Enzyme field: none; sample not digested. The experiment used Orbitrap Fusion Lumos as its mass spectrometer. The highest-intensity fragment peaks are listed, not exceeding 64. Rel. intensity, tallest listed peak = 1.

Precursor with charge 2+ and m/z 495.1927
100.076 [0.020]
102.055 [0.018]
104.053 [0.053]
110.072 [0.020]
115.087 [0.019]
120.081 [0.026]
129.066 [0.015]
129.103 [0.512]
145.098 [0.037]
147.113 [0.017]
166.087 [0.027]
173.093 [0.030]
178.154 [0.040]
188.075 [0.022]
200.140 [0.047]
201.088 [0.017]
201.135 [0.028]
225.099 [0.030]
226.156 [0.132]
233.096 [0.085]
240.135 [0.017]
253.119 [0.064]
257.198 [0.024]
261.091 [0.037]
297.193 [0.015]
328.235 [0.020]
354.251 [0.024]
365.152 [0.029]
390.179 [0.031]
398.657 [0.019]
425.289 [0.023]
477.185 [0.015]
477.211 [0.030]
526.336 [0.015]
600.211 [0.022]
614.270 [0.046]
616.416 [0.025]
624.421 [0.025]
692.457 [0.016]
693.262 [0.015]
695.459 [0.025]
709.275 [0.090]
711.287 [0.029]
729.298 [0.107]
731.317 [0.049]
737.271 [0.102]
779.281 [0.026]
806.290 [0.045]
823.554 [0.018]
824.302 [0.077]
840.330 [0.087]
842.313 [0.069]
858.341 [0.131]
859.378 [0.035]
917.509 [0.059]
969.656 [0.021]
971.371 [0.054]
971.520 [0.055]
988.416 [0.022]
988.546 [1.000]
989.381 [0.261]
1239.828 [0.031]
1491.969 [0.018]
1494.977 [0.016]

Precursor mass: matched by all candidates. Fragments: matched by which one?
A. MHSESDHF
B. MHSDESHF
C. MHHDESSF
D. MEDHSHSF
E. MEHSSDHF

Answer: D
The b and y ion matches total 3 for A, 5 for B, 5 for C, 12 for D and 6 for E.

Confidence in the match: 99%
Identified fragments: 989.381 (precursor), 858.341 (y7), 729.298 (y6), 737.271 (b6), 709.275 (a6), 840.330 (y7-H2O), 233.096 (a2), 824.302 (b7), 253.119 (y2), 104.053 (M immonium), 614.270 (y5), 806.290 (b7-H2O), 261.091 (b2), 390.179 (y3), 477.211 (y4), 365.152 (y6(2+)), 711.287 (y6-H2O), 166.087 (y1), 120.081 (F immonium), 600.211 (b5), 110.072 (H immonium), 102.055 (E immonium), 477.185 (int DHSH)